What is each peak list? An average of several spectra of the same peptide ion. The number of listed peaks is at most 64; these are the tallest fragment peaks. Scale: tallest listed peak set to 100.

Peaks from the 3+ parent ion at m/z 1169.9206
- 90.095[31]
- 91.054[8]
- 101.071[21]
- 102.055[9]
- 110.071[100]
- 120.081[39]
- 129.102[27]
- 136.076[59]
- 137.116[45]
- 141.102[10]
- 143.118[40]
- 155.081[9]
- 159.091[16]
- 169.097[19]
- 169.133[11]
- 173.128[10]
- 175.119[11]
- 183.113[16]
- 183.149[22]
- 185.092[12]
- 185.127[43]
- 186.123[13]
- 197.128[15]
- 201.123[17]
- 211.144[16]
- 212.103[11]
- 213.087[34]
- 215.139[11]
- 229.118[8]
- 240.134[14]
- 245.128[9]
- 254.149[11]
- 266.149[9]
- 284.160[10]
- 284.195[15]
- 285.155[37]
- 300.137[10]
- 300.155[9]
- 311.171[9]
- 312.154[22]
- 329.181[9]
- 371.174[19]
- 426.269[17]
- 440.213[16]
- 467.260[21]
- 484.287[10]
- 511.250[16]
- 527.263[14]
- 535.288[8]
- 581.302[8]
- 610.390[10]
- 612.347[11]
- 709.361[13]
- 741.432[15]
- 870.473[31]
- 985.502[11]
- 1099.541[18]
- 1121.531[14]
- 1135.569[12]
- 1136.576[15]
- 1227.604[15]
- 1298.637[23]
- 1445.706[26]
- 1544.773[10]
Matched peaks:
m/z 1544.773: b13-NH3
m/z 101.071: imm Q
m/z 102.055: imm E
m/z 110.071: imm H
m/z 120.081: imm F
Sequences that fit:
1. LNVMQNLLT[GG]AHPDVQAVFAQNDEMALGALR[GG] (prob. 60%)
2. VMDVAAAPGSKTTQISARMNNEGAILANEFSASR (prob. 10%)

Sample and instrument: Origin (species): Escherichia coli. Fragmentation used: HCD.